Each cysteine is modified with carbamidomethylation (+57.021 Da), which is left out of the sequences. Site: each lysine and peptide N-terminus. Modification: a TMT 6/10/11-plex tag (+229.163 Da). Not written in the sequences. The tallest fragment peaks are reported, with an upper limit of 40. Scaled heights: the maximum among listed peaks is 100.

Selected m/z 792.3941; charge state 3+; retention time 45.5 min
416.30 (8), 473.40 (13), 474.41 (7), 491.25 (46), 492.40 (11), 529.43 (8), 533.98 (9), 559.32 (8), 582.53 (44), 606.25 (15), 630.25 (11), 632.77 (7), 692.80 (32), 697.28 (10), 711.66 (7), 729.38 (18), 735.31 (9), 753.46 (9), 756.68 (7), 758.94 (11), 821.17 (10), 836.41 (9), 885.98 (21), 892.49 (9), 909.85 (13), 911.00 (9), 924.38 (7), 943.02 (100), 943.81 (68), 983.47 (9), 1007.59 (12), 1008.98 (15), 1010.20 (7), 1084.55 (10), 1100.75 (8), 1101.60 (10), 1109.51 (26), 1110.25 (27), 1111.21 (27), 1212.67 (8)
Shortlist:
#1 EGLTVYRDQTFTEDQTSR (0.99)
Modifications: only the fixed ones
Chemical formula: C98[13C]4H160N27[15N]O37
Theoretical neutral mass: 2374.1604 Da
Explained intensity: 51%
Bonds covered: 13 of 17
Order taken from the database: R7-D8, Q15-R18
Fragment ions: 416.30 (b2); 491.25 (y4); 492.40 (y4 isotope); 529.43 (b3); 582.53 (b8++); 606.25 (y5); 630.25 (b4); 697.28 (b10++); 729.38 (b5); 735.31 (y6); 821.17 (b12++); 836.41 (y7); 892.49 (b6); 924.38 (y15++); 943.02 (b14++); 983.47 (y8); 1008.98 (y17++); 1084.55 (y9); 1212.67 (y10)

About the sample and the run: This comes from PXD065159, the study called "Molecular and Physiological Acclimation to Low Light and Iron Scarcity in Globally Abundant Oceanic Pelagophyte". Source organism: Pelagomonas calceolata. Conditions of this sample: strain: CCMP1756; material: cells; medium: Aquil synthetic seawater; mixed conditions: iron replete, deplete and resupply at high and low light, day and night, plus pooled reference; fraction: 3. The digestion used trypsin. The mass spectrometer used was LTQ Orbitrap Velos, with CID as the fragmentation method. Fragment m/z values are accurate only to about 0.5.